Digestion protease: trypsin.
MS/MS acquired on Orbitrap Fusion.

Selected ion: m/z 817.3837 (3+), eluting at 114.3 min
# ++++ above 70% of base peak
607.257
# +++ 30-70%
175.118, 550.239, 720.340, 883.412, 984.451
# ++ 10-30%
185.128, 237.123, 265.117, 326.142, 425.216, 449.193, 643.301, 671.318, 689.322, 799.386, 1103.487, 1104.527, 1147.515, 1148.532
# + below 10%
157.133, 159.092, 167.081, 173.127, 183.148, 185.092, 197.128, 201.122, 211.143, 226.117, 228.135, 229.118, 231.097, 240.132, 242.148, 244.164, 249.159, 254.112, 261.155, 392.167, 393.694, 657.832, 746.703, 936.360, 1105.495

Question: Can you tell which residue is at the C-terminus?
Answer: Arginine, symbol R.

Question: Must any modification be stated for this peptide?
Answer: Yes, as follows: carbamidomethylation on C21.

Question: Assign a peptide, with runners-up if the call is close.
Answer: TSHVYTPIDSTTYTYLGTGGC[Carbamidomethyl]R (99%)

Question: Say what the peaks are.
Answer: 175.12 y1, 183.15 internal PI-CO, 201.12 internal ID-CO, 211.14 internal PI, 229.12 internal ID, 237.12 internal YT-CO, 265.12 internal YT, 326.14 b3, 392.17 y3, 393.69 b7 2+, 425.22 b4, 449.19 y4, 550.24 y5, 607.26 y6, 643.30 b12-H2O 2+, 671.32 b6-H2O, 689.32 b6, 720.34 y7, 883.41 y8, 984.45 y9, 1147.52 y10

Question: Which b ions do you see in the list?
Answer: b3, b4, b6 and b7.